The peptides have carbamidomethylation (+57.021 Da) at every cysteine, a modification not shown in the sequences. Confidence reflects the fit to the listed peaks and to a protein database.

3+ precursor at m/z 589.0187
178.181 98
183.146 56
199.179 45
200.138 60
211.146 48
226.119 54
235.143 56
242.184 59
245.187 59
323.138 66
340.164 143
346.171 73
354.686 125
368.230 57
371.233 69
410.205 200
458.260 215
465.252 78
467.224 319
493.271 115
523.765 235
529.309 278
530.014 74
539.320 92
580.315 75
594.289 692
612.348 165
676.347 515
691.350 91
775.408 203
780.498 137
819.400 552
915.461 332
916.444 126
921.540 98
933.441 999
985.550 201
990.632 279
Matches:
1) IKPLGVATPLVM[Oxidation]ASPVR | 90%
PTMs: oxidation on M12
Chemical formula: C80H141N21O21S
Bond coverage: 5 of 16
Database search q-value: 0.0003
Observed mass: 1764.034 Da
Labelled peaks:
  529.309 y5+
  676.347 y6+
  775.408 y7+
  985.550 y9+
  493.271 y9++
  242.184 b2+
  780.498 b8+
  990.632 b10+
  612.348 y6-CH4SO+
  539.320 internal PLGVAT

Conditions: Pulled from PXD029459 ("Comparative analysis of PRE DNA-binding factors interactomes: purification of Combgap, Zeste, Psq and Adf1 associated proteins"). Species of origin: Drosophila melanogaster. Sample conditions: strain: S2 cells; material: nuclear extract; extract: immunoprecipitation eluate. The peptides come from proteins digested with trypsin. Tandem mass spectra were obtained on Orbitrap Fusion Lumos.